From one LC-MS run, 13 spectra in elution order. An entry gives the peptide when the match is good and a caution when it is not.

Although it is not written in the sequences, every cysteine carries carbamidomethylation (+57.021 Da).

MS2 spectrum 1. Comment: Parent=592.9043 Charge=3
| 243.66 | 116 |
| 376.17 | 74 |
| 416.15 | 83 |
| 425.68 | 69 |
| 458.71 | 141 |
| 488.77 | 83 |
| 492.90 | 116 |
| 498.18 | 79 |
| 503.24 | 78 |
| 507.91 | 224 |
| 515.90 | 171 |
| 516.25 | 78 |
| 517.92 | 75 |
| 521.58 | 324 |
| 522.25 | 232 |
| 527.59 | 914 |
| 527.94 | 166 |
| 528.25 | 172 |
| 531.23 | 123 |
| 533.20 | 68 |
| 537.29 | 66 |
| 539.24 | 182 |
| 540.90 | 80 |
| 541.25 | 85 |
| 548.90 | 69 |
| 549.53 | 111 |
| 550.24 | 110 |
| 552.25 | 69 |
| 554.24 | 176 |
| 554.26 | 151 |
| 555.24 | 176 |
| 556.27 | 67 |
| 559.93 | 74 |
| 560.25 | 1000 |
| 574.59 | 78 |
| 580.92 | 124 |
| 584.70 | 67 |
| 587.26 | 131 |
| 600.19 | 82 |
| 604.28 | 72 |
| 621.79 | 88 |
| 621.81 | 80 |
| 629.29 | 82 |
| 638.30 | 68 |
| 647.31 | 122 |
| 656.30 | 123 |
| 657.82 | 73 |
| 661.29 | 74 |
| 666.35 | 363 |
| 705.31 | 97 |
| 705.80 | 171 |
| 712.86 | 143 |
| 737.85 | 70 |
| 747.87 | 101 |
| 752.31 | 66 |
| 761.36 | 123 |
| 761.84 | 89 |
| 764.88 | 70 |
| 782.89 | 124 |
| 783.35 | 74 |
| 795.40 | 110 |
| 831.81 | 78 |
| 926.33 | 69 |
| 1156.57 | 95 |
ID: SS[+79.9663]LS[+79.9663]SHSHQSQIYR (0.20); alternatively S[+79.9663]SLS[+79.9663]SHSHQSQIYR (0.20); alternatively S[+79.9663]SLSSHS[+79.9663]HQSQIYR (0.15); alternatively SS[+79.9663]LSSHS[+79.9663]HQSQIYR (0.10)
These differ only in where the modification sits.
Fragment annotation under the best match: precursor-H3PO4^3+ 560.25; y10^2+ 621.81; y11-H3PO4^2+ 656.30; y5 666.35; y11^2+ 705.31; y12-H3PO4^2+ 712.86; y12^2+ 761.84

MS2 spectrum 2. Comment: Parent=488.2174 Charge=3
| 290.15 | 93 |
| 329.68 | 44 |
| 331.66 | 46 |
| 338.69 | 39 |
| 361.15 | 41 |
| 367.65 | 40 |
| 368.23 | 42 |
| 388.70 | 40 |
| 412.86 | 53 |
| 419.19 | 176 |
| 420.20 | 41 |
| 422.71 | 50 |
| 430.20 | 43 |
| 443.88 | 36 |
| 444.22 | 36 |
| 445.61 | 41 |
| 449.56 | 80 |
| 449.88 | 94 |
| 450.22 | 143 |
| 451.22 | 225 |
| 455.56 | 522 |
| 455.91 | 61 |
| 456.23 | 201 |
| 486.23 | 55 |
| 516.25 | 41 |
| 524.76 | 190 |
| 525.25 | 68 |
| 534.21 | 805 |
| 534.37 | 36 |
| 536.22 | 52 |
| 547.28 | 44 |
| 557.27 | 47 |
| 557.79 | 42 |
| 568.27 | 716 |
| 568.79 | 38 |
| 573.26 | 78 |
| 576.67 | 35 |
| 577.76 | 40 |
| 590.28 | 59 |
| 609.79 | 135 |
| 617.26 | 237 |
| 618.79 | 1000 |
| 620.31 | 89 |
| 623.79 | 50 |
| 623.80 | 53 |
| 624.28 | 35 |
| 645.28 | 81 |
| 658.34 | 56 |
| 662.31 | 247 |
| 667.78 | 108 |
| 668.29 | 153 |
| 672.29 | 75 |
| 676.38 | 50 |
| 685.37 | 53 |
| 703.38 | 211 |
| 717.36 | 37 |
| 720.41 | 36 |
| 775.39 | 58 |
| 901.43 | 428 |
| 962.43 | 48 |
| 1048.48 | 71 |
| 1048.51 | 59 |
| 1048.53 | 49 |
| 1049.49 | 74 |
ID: KTSFGS[+79.9663]LKDEDR (0.99)
Fragment annotation: y2 290.15; y5^2+ 331.66; y3 419.19; y7-H3PO4^2+ 422.71; y8-H3PO4^2+ 451.22; precursor-H3PO4^3+ 455.56; y9-H3PO4^2+ 524.76; y4 534.21; y10-H3PO4^2+ 568.27; b6-H3PO4 590.28; y10^2+ 617.26; y11-H3PO4^2+ 618.79; y5-NH3 645.28; y5 662.31; y11^2+ 667.78; b7-H3PO4 703.38; y6 775.39; y8-H3PO4 901.43; y9-H3PO4 1048.51

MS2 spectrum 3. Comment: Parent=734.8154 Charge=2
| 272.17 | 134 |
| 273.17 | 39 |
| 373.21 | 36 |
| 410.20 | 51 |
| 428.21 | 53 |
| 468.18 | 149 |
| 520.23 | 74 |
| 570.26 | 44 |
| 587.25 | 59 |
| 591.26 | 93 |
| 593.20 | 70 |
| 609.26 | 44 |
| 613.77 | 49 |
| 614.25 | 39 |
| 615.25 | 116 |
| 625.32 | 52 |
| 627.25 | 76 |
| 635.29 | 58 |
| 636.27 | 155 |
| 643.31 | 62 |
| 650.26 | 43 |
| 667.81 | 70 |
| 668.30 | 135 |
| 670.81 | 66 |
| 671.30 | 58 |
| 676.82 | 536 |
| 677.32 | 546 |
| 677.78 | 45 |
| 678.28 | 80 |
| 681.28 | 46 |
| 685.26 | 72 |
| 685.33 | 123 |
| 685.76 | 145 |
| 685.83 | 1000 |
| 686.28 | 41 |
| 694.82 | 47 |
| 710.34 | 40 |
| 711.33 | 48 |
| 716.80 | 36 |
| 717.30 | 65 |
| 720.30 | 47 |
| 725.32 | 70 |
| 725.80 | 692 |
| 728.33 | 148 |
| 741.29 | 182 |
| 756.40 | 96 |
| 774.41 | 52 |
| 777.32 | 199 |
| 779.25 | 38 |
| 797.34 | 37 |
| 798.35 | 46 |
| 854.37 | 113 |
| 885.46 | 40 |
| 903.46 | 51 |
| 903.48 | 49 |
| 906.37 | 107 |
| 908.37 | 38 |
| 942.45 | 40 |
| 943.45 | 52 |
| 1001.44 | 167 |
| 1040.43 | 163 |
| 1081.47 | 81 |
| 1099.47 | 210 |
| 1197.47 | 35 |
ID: EGGSHFINTSS[+79.9663]PR (0.85)
Fragment annotation: y2 272.17; b5 468.18; a6 587.25; b6 615.25; y5 627.25; y6-H3PO4 643.31; precursor-H3PO4^2+ 685.83; precursor-H2O^2+ 725.80; b7 728.33; y6 741.29; y7-H3PO4 756.40; y7 854.37; y8-H3PO4 903.48; y8 1001.44; b11-H3PO4 1099.47; b11 1197.47

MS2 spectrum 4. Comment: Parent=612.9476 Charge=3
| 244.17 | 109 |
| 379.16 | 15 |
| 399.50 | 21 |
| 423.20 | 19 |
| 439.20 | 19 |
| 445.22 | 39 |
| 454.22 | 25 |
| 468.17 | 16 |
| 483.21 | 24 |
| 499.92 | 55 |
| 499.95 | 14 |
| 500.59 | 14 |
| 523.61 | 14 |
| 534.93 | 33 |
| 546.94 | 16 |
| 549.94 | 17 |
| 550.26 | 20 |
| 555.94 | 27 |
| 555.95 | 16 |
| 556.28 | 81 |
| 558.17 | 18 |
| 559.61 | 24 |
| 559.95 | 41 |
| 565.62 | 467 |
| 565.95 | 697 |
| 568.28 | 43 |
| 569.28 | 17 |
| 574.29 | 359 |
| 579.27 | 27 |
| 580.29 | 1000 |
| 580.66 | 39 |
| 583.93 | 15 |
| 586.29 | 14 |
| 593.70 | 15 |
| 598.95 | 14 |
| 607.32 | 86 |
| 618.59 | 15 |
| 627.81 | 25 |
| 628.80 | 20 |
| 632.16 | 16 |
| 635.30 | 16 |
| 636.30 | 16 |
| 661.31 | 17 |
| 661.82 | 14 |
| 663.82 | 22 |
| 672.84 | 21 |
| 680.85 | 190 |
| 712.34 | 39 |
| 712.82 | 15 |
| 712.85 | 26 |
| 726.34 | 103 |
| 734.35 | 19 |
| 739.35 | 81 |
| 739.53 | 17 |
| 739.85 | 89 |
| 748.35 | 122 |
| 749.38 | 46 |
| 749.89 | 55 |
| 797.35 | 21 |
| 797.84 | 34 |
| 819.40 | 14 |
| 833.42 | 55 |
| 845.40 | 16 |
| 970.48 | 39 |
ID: TS[+79.9663]AHFYRPAGAAGPEPK (0.70); alternatively T[+79.9663]SAHFYRPAGAAGPEPK (0.15)
These differ only in where the modification sits.
Fragment annotation under the best match: y2 244.17; b7-H3PO4^2+ 423.20; y14^3+ 499.92; y15^3+ 523.61; y16^3+ 579.27; precursor-H3PO4^3+ 580.29; y12^2+ 607.32; b13-H3PO4^2+ 635.30; y13^2+ 680.85; b15-H3PO4^2+ 748.35; y14^2+ 749.38; b15^2+ 797.35; y16-H3PO4^2+ 819.40; b7-H3PO4 845.40

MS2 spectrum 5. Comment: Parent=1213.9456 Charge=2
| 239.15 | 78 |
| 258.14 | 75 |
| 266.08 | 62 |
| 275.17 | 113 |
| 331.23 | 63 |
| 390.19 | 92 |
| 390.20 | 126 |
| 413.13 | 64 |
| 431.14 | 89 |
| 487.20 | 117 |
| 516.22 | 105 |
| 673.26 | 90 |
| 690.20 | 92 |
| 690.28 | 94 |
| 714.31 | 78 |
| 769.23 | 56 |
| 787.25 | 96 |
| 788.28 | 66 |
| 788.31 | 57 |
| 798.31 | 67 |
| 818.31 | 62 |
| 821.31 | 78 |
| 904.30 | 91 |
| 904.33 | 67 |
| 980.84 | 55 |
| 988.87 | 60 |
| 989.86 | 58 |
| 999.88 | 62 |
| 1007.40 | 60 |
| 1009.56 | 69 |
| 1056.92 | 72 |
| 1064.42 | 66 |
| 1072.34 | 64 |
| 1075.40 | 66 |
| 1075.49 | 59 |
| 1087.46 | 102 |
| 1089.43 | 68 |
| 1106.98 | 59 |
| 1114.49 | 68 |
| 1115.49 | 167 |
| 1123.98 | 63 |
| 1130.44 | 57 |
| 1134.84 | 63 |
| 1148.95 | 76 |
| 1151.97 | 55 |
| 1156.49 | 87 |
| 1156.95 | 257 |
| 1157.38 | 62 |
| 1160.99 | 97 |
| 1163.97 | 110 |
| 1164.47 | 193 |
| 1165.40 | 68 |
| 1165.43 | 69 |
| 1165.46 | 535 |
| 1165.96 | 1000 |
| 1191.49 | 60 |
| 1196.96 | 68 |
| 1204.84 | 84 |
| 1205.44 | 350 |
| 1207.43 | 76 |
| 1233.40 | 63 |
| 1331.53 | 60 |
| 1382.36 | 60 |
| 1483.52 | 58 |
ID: EGDELEDNGKNFYES[+79.9663]DDDQK (0.98)
Fragment annotation: y2-NH3 258.14; y2 275.17; y3 390.20; b4-H2O 413.13; b4 431.14; int DELE 487.20; b6 673.26; y12-H3PO4^2+ 714.31; y6-H2O 769.23; y6 787.25; b7 788.31; y7-H3PO4 818.31; b15^2+ 904.33; b10 1087.46; precursor-NH3^2+ 1205.44; b12-NH3 1331.53

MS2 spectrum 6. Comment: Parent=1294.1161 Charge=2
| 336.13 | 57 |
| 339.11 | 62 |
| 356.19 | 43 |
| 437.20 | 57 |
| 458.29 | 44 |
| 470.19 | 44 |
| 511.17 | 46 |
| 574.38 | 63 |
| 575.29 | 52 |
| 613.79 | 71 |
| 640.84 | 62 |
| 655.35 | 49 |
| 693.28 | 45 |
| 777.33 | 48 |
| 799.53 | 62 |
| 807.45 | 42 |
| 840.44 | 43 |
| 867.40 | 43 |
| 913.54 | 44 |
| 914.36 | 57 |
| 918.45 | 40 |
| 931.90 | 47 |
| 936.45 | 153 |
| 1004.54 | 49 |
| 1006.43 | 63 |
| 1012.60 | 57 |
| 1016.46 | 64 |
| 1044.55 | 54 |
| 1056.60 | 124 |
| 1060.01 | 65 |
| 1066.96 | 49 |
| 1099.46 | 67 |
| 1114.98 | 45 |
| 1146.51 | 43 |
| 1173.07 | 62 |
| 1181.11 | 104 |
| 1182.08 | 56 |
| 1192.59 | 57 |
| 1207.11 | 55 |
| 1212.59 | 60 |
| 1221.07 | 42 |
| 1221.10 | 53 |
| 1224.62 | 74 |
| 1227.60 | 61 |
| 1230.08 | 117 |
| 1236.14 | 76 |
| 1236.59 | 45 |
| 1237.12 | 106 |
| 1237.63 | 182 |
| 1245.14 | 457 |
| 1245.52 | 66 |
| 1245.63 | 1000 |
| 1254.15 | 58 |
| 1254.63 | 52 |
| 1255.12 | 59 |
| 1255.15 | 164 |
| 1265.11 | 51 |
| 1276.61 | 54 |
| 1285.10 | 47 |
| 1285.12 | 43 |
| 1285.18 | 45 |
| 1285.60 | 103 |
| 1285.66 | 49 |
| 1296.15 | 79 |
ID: ENQEPLRS[+79.9663]PEVGDEEALRPLTK (0.60)
Fragment annotation: y4 458.29; y12-H2O^2+ 655.35; b8-H3PO4 936.45; y9 1056.60; b21^2+ 1221.07; y21-NH3^2+ 1221.10; precursor-H3PO4^2+ 1245.14; precursor-H3PO4^2+ M+1 1245.63; precursor-H2O^2+ 1285.12; precursor-NH3^2+ 1285.60

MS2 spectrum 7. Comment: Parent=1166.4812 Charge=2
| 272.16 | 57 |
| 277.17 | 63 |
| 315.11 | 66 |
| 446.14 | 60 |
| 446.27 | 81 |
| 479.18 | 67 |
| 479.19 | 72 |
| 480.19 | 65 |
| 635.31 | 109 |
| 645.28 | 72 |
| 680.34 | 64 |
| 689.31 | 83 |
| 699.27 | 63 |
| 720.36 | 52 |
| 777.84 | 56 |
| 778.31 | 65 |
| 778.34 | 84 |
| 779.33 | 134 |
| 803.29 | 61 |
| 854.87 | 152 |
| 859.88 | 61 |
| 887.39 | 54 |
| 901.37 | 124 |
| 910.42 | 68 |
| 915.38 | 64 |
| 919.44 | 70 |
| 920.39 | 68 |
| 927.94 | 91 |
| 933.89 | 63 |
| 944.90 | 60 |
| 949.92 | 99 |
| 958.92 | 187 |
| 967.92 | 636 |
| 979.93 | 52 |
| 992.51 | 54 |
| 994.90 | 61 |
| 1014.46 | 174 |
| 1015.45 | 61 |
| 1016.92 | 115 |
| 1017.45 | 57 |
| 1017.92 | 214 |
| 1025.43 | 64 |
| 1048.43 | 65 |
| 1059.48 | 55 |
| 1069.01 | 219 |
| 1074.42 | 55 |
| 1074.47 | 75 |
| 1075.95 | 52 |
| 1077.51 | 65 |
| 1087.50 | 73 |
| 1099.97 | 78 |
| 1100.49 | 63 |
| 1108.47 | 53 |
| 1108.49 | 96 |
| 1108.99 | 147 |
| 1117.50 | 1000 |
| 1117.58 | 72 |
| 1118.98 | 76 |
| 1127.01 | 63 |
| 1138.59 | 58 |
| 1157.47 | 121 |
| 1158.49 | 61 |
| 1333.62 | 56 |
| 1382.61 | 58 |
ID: IADPEHDHTGFLT[+79.9663]EY[+79.9663]VATR (0.65); alternatively IADPEHDHTGFLT[+79.9663]EYVAT[+79.9663]R (0.25); alternatively IADPEHDHTGFLTEY[+79.9663]VAT[+79.9663]R (0.05)
These differ only in where the modification sits.
Fragment annotation under the best match: a3 272.16; y4 446.27; y5 689.31; b7 778.34; y14-H3PO4^2+ 854.87; y7-H3PO4 901.37; b8 915.38; y16-H3PO4^2+ 967.92; b17-H3PO4^2+ 979.93; y8-H3PO4 1014.46; y16^2+ 1016.92; y17-H3PO4^2+ 1025.43; y17^2+ 1074.42; precursor-H3PO4^2+ 1117.50; precursor-H2O^2+ 1157.47; b12 1333.62

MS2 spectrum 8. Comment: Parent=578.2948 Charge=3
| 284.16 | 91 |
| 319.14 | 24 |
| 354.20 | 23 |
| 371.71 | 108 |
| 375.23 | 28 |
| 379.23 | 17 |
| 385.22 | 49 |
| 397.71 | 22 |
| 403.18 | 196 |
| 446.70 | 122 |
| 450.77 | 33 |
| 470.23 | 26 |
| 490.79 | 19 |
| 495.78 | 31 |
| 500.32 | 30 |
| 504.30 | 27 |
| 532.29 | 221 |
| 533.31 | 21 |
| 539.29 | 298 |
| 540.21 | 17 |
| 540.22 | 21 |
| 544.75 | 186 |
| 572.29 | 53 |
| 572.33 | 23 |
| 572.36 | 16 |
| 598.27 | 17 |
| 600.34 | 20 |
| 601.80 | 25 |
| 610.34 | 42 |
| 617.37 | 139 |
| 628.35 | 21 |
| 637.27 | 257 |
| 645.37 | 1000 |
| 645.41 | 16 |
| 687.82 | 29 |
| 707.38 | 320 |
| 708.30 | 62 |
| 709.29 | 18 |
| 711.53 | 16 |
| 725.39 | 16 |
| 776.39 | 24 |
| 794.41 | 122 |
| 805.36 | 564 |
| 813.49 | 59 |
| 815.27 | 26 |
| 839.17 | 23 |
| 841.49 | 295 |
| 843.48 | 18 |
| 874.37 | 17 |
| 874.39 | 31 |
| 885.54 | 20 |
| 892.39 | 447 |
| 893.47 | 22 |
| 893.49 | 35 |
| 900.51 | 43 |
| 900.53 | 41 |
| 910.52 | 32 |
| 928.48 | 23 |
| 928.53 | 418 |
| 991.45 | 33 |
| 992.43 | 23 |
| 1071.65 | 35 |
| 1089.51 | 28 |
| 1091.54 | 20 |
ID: RIDFIPVSPAPS[+79.9663]PTR (0.80); alternatively RIDFIPVSPAPSPT[+79.9663]R (0.20)
These differ only in where the modification sits.
Fragment annotation under the best match: int PVS 284.16; y5^2+ 319.14; y7-H3PO4^2+ 354.20; b6^2+ 371.71; b3 385.22; y8-H3PO4^2+ 397.71; y7^2+ 403.18; y8^2+ 446.70; y10-H3PO4^2+ 495.78; b4 532.29; y5-H3PO4 539.29; y4 540.22; y10^2+ 544.75; precursor-H2O^3+ 572.29; a5 617.37; b5-NH3 628.35; y5 637.27; b5 645.37; y7-H3PO4 707.38; y6 708.30; b6-NH3 725.39; y8-H3PO4 794.41; y7 805.36; a7 813.49; b7 841.49; y8-H2O 874.39; y8 892.39; y9-H3PO4 893.49; a8 900.53; b8-H2O 910.52; b8 928.53; y9 991.45

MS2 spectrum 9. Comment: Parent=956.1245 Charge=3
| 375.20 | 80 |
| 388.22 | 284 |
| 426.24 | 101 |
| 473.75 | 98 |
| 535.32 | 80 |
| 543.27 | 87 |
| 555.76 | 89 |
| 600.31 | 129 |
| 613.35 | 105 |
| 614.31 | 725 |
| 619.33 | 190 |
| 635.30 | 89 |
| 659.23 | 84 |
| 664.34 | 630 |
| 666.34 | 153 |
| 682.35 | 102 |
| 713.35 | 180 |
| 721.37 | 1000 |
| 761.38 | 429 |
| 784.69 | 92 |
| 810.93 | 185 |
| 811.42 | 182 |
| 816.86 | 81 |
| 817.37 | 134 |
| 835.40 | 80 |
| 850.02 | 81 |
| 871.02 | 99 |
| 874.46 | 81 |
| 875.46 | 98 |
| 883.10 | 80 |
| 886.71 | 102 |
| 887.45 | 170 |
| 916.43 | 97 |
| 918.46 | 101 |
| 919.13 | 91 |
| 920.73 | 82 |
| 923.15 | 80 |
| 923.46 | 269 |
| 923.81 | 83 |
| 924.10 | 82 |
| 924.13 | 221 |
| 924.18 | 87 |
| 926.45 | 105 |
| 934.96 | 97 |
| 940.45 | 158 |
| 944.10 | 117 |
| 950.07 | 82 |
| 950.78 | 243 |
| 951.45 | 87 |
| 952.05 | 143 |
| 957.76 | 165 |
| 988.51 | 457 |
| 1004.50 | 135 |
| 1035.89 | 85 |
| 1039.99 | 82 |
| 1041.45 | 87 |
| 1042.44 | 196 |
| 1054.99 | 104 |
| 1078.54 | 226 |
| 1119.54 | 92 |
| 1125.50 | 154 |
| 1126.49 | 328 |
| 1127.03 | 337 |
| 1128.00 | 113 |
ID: KVVGSM[+15.9949]PTAGSAGS[+79.9663]VPENLNLFPEPGSK (0.35); alternatively KVVGSM[+15.9949]PTAGS[+79.9663]AGSVPENLNLFPEPGSK (0.30); alternatively KVVGS[+79.9663]M[+15.9949]PTAGSAGSVPENLNLFPEPGSK (0.20)
These differ only in where the modification sits.
Fragment annotation under the best match: int NLF 375.20; y4 388.22; y6 614.31; b15-H3PO4^2+ 664.34; y13^2+ 721.37; y7 761.38; b17-H2O^2+ 817.37; y8 874.46; precursor-H3PO4^3+ 923.46; y9 988.51; b21-H3PO4^2+ 1004.50; b22^2+ 1127.03

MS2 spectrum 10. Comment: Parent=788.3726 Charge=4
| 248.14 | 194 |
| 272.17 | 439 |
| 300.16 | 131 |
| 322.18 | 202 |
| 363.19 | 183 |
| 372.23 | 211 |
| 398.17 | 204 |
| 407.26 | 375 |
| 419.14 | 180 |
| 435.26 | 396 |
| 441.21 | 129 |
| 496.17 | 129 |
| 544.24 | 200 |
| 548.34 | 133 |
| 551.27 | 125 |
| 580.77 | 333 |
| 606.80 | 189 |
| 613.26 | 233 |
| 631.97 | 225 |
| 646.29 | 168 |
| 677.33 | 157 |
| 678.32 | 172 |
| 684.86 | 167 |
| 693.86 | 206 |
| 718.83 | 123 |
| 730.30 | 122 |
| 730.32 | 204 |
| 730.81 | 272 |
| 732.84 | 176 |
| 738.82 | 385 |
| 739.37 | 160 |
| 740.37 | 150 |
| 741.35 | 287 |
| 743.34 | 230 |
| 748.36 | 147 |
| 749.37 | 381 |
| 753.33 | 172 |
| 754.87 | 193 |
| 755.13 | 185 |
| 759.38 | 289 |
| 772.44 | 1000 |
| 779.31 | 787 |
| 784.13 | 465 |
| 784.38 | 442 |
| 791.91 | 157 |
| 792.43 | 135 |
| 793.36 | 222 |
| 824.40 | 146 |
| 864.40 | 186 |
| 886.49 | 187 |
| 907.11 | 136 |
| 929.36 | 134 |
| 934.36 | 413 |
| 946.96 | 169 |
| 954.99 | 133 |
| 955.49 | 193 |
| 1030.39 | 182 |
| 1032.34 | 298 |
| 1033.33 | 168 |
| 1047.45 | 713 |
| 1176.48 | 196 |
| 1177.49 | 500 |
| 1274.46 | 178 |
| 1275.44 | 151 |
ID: QFCLQNAQHDPLLTGVS[+79.9663]SSTNPFRPQK (0.25); alternatively QFCLQNAQHDPLLTGVSS[+79.9663]STNPFRPQK (0.15); alternatively QFCLQNAQHDPLLTGVSSS[+79.9663]TNPFRPQK (0.10); alternatively QFCLQNAQHDPLLTGVSSST[+79.9663]NPFRPQK (0.05)
These differ only in where the modification sits.
Fragment annotation under the best match: a2 248.14; y3 372.23; b3-NH3 419.14; b10-NH3^2+ 613.26; y13-H3PO4^2+ 693.86; y6 772.44; precursor-NH3^4+ 784.13; y14-H2O^2+ 784.38; y14^2+ 793.36; y7 886.49; y17^2+ 954.99; y17^2+ M+1 955.49

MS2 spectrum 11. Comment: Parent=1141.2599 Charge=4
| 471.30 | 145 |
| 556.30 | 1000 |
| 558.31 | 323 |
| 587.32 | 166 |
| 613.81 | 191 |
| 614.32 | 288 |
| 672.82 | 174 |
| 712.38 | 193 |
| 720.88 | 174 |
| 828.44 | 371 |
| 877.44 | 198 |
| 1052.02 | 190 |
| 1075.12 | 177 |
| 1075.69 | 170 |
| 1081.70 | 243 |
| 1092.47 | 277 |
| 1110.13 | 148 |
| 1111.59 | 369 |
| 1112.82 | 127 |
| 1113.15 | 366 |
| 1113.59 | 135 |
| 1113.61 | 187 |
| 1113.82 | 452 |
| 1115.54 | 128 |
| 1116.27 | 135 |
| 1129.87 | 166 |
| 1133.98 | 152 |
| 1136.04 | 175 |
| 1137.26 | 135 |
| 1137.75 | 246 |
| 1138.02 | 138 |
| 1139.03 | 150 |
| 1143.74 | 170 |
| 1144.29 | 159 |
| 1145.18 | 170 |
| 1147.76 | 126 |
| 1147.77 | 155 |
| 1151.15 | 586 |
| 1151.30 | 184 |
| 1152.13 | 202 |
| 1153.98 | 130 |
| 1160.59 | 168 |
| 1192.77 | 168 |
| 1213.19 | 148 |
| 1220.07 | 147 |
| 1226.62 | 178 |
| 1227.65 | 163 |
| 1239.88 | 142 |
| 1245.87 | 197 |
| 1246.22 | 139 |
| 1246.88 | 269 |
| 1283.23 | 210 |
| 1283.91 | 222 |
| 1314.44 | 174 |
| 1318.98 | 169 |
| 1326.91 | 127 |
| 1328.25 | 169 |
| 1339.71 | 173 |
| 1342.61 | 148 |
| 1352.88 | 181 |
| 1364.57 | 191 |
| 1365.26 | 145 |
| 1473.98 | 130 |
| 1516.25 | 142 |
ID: GQEPNDTNQYLKPPSRPS[+79.9663]PDSSESDWETLDPSVLEDPNLK (0.20); alternatively GQEPNDTNQY[+79.9663]LKPPSRPSPDSSESDWETLDPSVLEDPNLK (0.10); alternatively GQEPNDTNQYLKPPS[+79.9663]RPSPDSSESDWETLDPSVLEDPNLK (0.05); alternatively GQEPNDTNQYLKPPSRPSPDSS[+79.9663]ESDWETLDPSVLEDPNLK (0.05)
These differ only in where the modification sits.
Fragment annotation under the best match: y4 471.30; y10^2+ 556.30; y11^2+ 613.81; y13-NH3^2+ 712.38; y13^2+ 720.88; y7 828.44; b28^3+ 1075.12; y10 1111.59; b29^3+ 1112.82; b29^3+ M+1 1113.15; b30^3+ 1151.15; y11 1226.62; b34^3+ 1283.23; y12 1339.71; b36^3+ 1364.57

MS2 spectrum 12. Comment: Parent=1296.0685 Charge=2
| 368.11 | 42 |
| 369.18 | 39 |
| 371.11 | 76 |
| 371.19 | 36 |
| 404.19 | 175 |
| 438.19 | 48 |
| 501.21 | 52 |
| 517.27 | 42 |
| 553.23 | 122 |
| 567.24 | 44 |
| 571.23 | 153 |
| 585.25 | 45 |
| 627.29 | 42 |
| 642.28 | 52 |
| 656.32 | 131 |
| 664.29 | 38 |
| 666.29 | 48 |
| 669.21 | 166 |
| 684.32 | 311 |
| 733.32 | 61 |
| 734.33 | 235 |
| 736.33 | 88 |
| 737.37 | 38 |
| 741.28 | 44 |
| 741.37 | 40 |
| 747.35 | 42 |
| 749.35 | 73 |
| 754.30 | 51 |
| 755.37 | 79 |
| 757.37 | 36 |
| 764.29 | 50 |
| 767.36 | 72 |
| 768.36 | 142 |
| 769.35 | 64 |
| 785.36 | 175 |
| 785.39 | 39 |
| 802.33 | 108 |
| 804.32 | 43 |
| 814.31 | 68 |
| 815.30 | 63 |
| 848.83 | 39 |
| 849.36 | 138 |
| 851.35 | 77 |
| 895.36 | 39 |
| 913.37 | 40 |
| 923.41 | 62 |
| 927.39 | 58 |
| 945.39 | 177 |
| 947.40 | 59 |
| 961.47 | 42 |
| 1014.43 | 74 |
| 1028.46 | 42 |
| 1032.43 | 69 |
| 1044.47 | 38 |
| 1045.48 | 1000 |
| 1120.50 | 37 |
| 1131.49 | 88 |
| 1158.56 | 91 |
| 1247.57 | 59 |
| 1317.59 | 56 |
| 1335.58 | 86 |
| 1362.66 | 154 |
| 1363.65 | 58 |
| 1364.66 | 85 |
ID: S[+79.9663]LSEGDITCSVGFIPVDGCICPK (0.55); alternatively SLS[+79.9663]EGDITCSVGFIPVDGCICPK (0.45)
These differ only in where the modification sits.
Fragment annotation under the best match: int PVDG 369.18; y3 404.19; b6-H3PO4 571.23; b6 669.21; b7-H3PO4 684.32; y6 734.33; b7-H2O 764.29; b8-H3PO4 785.36; y7 849.36; b9-H3PO4 945.39; b10-H3PO4 1032.43; y9 1045.48; b11-H3PO4 1131.49; y10 1158.56; b13-H3PO4 1335.58; y12 1362.66

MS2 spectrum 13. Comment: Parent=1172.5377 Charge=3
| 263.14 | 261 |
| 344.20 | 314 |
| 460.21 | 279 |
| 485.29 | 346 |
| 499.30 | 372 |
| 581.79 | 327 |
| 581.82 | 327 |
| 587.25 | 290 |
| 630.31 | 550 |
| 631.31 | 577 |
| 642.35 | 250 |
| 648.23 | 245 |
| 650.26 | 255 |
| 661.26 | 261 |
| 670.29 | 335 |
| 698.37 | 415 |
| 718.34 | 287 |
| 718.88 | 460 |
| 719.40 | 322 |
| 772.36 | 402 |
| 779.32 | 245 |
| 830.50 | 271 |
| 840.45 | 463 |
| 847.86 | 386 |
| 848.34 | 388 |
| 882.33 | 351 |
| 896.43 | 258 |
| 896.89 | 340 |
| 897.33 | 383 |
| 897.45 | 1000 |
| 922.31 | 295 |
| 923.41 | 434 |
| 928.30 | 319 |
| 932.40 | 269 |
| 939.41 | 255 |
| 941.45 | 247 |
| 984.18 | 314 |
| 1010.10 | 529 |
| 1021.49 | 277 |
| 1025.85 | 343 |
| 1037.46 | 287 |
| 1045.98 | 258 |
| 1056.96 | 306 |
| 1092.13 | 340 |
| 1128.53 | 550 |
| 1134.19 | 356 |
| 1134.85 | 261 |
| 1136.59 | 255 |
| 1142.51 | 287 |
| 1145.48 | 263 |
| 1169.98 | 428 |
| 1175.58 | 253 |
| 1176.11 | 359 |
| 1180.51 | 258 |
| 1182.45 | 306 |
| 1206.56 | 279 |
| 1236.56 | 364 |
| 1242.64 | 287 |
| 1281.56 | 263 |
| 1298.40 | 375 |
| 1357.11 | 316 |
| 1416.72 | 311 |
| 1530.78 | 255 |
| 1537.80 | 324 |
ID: CGEAS[+79.9663]PPSAACGSPASQLVATPSLELGPIPAGEEK (0.45); alternatively CGEASPPSAACGS[+79.9663]PASQLVATPSLELGPIPAGEEK (0.10); alternatively CGEASPPS[+79.9663]AACGSPASQLVATPSLELGPIPAGEEK (0.05)
These differ only in where the modification sits.
Fragment annotation under the best match: y6 630.31; y14^2+ 718.88; y8 840.45; y9 897.45; y15 1537.80

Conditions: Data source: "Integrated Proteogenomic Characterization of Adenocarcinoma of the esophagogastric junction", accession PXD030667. This sample is of Homo sapiens origin. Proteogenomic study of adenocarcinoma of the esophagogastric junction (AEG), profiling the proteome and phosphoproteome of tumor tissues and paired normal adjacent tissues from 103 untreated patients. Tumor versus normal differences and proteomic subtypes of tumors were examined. Protease used: trypsin. Recorded on autoflex.